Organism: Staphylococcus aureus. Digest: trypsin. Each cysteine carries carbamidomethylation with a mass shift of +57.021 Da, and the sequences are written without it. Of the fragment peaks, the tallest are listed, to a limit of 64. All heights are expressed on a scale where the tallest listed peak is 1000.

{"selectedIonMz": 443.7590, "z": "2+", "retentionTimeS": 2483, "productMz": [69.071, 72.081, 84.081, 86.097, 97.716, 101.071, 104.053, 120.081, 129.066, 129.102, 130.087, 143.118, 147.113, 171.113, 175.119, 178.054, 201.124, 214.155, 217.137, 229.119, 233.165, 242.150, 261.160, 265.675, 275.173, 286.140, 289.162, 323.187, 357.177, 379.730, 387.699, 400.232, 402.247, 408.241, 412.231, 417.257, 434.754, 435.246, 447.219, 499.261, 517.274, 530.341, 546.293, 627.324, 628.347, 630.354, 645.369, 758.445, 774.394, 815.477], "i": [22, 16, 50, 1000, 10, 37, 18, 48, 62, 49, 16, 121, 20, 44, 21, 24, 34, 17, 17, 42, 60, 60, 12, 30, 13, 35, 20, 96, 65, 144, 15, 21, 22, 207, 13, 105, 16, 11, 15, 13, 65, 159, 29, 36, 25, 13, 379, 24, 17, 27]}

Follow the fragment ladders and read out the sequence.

The precursor at m/z 443.7590, charge 2+, has a neutral mass of 885.503 Da.

From the C-terminus, the y series, with water plus one proton (19.018) as its origin:
y1 147.113: +128.095 = K
y3 417.257: +270.144 = maybe N + R; order not shown
y4 530.341: +113.084 = L/I
y5 645.369: +115.028 = D
y6 758.445: +113.076 = L/I
y7 815.477: +57.032 = G
Taking the last y ion from MH+ leaves 71.03 = A

b series, N-terminal end first, starting from the mass of a proton (1.007):
b ion 129.066: +128.059 = maybe Q, or A + G; order not shown
b ion 242.150: +113.084 = L/I
b ion 357.177: +115.027 = D

From these steps alone: AGLDL{270.144}K. L stands for leucine or isoleucine, which have the same mass.

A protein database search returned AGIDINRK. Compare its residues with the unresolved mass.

Gap 270.144 -> NR (270.144)
Whole peptide: calculated 885.503 Da, measured 885.503.

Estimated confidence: 0.99
Fragment annotation:
- 86.097: imm. L/I
- 645.369: y5
- 408.241: y7(2+)
- 530.341: y4
- 379.730: y6(2+)
- 143.118: internal GI-CO
- 417.257: y3
- 323.187: y5(2+)
- 357.177: b4
- 129.066: b2
- 242.150: b3
- 84.081: imm. K-NH3
- 129.102: y1-H2O
- 171.113: internal GI
- 229.119: internal ID
- 101.071: a2
- 286.140: internal GID
- 201.124: internal ID-CO
- 265.675: y4(2+)
- 815.477: y7
- 628.347: y5-NH3
- 758.445: y6
- 400.232: y3-NH3
- 147.113: y1
- 214.155: a3
- 434.754: p-H2O(2+)
- 130.087: y1-NH3
- 499.261: internal DINR
- 435.246: p-NH3(2+)